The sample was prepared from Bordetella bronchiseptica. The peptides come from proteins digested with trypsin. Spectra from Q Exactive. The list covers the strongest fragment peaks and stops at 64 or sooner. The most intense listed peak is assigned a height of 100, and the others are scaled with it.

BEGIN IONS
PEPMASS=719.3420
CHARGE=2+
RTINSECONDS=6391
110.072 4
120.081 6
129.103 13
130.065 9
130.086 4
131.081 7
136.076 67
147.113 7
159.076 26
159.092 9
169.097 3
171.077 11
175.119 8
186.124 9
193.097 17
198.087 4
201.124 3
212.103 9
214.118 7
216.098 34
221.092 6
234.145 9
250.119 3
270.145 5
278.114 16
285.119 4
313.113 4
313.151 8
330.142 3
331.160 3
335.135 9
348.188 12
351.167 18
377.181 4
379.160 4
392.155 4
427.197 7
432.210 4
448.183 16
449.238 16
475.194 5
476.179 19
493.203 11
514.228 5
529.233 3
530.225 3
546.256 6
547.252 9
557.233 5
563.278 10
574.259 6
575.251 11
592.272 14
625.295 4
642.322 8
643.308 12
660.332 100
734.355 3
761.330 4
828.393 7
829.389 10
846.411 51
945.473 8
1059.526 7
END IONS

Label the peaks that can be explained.
y6 660.332, imm. Y 136.076, y7 846.411, b3 216.098, b2 159.076, b5-NH3 476.179, a4 351.167, internal GY-CO 193.097, y4 449.238, internal YN 278.114, b6 592.272, y1-H2O 129.103, y6-NH3 643.308, y3 348.188, b6-NH3 575.251, b5 493.203, y7-NH3 829.389, y5 563.278, internal PN 212.103, imm. W 159.092, internal GYN 335.135, y2 234.145, internal NV-CO 186.124, internal PNT 313.151, y6-H2O 642.322, y8 945.473, y1 147.113, a2 131.081, y7-H2O 828.393, y9 1059.526, internal PNTN 427.197, internal NV 214.118, internal GY 221.092, y5-NH3 546.256, b6-H2O 574.259, internal PNTNS 514.228, b5-H2O 475.194, b4 379.160, b3-H2O 198.087, internal YNV 377.181, y1-NH3 130.086, b7-NH3 761.330, y4-NH3 432.210, internal GGYN 392.155, internal YN-CO 250.119, y3-NH3 331.160, internal NTN 330.142

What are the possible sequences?
TGGYNVWPNTNSK
Confidence: near certain

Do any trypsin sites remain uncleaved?
Count: 0.